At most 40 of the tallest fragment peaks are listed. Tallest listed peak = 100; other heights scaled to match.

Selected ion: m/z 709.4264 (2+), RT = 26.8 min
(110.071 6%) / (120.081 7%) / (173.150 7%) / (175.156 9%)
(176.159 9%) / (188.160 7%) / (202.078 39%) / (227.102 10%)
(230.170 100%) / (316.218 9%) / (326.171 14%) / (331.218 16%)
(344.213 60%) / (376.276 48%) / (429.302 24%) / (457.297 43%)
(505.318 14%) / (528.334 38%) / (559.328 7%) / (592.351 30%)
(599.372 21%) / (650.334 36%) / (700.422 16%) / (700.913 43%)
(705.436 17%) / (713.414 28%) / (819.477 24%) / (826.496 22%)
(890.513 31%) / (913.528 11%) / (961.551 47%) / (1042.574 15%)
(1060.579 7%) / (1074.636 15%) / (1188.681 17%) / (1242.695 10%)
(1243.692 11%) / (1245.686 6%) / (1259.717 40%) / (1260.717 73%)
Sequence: [+229.1629]-NIAANLSEK[+229.1629]
Chance of being right: 99%
PTMs: a TMT 6/10/11-plex tag on the N-terminus and a TMT 6/10/11-plex tag on K9; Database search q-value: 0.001
Ion assignments:
- cleaved tag, 230.17
- a1, 316.22
- b1, 344.21
- y1, 376.28
- a2, 429.30
- b2, 457.30
- y2, 505.32
- b3, 528.33
- y3, 592.35
- b4, 599.37
- precursor-H2O^2, 700.42
- precursor-NH3^2, 700.91
- y4, 705.44
- b5, 713.41
- y5, 819.48
- b6, 826.50
- y6, 890.51
- b7, 913.53
- y7, 961.55
- b8, 1042.57
- y8, 1074.64

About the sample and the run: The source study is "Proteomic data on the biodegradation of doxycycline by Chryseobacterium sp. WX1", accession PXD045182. The sample is from Chryseobacterium sp. P567. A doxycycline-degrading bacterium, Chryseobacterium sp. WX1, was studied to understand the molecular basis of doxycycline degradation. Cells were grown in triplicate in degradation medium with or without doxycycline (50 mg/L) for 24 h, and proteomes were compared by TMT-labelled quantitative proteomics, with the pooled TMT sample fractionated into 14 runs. Proteins were cut into peptides with trypsin. The mass spectrometer used was Orbitrap Exploris 480, with HCD as the fragmentation method.